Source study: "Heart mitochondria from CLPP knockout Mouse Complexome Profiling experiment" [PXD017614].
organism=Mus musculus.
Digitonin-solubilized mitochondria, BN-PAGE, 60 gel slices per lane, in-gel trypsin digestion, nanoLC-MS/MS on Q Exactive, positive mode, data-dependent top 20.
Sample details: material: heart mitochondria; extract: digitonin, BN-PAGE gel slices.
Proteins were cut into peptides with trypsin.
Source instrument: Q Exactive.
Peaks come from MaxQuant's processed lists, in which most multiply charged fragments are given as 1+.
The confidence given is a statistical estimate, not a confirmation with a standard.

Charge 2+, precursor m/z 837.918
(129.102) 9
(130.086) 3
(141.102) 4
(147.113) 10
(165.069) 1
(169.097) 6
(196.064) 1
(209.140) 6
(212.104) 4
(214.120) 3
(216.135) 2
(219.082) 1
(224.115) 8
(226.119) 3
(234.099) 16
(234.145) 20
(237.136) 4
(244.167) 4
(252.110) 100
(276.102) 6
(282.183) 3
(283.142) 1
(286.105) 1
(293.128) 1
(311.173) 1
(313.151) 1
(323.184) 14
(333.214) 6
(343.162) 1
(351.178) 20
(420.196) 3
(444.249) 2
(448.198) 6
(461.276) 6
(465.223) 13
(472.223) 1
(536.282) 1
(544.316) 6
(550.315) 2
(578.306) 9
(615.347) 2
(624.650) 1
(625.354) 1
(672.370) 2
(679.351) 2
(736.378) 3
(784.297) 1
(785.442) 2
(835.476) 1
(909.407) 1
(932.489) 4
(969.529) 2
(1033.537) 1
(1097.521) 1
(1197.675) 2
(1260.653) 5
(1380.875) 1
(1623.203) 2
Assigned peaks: 147.11 -> y(1), 234.15 -> y(2), 333.21 -> y(3), 461.28 -> y(4), 736.38 -> y(7), 1097.52 -> y(10), 252.11 -> b(3), 351.18 -> b(4), 465.22 -> b(5), 578.31 -> b(6), 679.35 -> b(7), 129.10 -> y(1)-18, 130.09 -> y(1)-17, 216.14 -> y(2)-18, 444.25 -> y(4)-17, 615.35 -> y(6)-64, 672.37 -> y(7)-64, 932.49 -> y(9)-64, 1033.54 -> y(10)-64, 234.10 -> b(3)-18, 448.20 -> b(5)-17, 224.12 -> a(3), 323.18 -> a(4), 550.32 -> a(6), 209.14 -> int. HV-28, 214.12 -> int. VN, 219.08 -> int. AM(ox), 237.14 -> int. HV, 276.10 -> int. M(ox)Q
Call: GGHVNLTM(ox)LGAM(ox)QVSK, confident, 99%
Calculated mass: 1673.8229 Da
Bonds covered: 10 of 15
From protein: Succinyl-CoA:3-ketoacid coenzyme A transferase 1, mitochondrial (Oxct1, Q9D0K2)
Species: Mus musculus
Observed mass: 1673.821 Da
Order not shown by the fragments: G1-H3, M8-L9, G10-M12